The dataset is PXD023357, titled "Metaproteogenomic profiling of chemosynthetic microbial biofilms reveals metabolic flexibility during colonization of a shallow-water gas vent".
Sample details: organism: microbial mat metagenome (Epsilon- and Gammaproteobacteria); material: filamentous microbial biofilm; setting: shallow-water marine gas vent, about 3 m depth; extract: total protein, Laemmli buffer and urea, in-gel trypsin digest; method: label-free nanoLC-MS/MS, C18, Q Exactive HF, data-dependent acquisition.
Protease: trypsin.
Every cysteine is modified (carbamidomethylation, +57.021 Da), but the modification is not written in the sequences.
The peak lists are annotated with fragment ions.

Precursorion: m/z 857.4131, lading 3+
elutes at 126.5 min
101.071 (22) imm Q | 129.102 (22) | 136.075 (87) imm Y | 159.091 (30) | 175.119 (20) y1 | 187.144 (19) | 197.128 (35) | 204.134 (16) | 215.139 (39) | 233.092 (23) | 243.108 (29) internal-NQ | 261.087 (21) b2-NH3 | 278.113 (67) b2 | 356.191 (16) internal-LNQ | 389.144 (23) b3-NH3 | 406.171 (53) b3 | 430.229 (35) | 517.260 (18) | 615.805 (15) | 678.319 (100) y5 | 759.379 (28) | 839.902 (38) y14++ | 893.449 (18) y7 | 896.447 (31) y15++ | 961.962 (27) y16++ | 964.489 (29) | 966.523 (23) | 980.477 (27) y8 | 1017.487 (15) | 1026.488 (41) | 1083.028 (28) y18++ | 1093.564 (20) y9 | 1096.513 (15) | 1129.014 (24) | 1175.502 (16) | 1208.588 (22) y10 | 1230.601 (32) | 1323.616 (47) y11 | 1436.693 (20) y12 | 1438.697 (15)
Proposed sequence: YNQVE[Methyl]MLNQIDDLSSKPNYER
Reliability: uncertain
Precursor neutral mass: 2569.217 Da